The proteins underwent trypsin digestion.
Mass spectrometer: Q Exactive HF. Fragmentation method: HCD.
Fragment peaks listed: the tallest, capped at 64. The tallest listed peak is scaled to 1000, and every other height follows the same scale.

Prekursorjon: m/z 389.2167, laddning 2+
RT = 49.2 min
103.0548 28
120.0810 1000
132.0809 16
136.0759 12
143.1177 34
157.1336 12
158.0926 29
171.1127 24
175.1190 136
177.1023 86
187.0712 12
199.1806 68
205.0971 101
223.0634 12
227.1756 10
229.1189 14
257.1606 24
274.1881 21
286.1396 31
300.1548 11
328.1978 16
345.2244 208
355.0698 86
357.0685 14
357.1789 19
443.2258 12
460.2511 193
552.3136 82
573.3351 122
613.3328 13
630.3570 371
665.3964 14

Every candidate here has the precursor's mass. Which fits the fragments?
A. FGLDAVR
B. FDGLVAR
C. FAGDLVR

The answer is A.

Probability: 99%
Ion assignments:
| m/z | ion |
|---|---|
| 120.0810 | immonium F |
| 143.1177 | internal GL-CO |
| 158.0926 | y(1)-NH3 |
| 171.1127 | internal GL |
| 175.1190 | y(1) |
| 177.1023 | a(2) |
| 187.0712 | internal DA |
| 205.0971 | b(2) |
| 229.1189 | internal LD |
| 257.1606 | y(2)-NH3 |
| 274.1881 | y(2) |
| 286.1396 | internal GLD |
| 300.1548 | internal LDA |
| 328.1978 | y(3)-NH3 |
| 345.2244 | y(3) |
| 357.1789 | internal GLDA |
| 443.2258 | y(4)-NH3 |
| 460.2511 | y(4) |
| 573.3351 | y(5) |
| 613.3328 | y(6)-NH3 |
| 630.3570 | y(6) |